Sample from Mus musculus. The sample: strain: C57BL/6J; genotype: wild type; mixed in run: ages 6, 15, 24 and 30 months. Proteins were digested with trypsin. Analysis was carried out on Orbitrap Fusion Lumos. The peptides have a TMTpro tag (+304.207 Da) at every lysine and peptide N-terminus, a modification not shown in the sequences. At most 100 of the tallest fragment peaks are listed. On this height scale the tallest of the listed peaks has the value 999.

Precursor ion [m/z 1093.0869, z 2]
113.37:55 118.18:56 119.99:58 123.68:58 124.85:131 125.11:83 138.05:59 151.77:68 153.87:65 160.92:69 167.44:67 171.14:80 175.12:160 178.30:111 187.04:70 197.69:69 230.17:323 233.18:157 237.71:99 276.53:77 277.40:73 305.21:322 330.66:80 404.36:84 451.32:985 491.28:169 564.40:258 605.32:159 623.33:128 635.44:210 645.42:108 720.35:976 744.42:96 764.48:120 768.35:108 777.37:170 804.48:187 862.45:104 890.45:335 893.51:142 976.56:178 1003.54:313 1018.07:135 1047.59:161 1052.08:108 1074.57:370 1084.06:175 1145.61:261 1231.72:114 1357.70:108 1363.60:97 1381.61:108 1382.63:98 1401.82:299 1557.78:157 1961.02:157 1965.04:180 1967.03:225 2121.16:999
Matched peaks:
| m/z | ion |
|---|---|
| 305.21 | whole tag |
| 451.32 | y1 |
| 491.28 | b2 |
| 564.40 | y2 |
| 605.32 | b4 |
| 635.44 | y3 |
| 720.35 | b5 |
| 764.48 | y4 |
| 777.37 | b6 |
| 862.45 | a7 |
| 890.45 | b7 |
| 976.56 | y6-CH4SO |
| 1003.54 | b8 |
| 1047.59 | y7-CH4SO |
| 1074.57 | b9 |
| 1145.61 | b10 |
| 1231.72 | y9-CH4SO |
| 1401.82 | y11-CH4SO |
Sequences that fit: {"GEGGN(+0.98)GLLAAM(+15.99)EEAIK": "99%"}
Formula: C81[13C]14H159N19[15N]4O32S
Mass error: -0.0 ppm
Explained intensity: 50%
Source protein: Ryanodine receptor 2 (Ryr2, E9Q401)
Neutral mass: 2184.159 Da
Order not shown by the fragments: G1-E2, M11-E12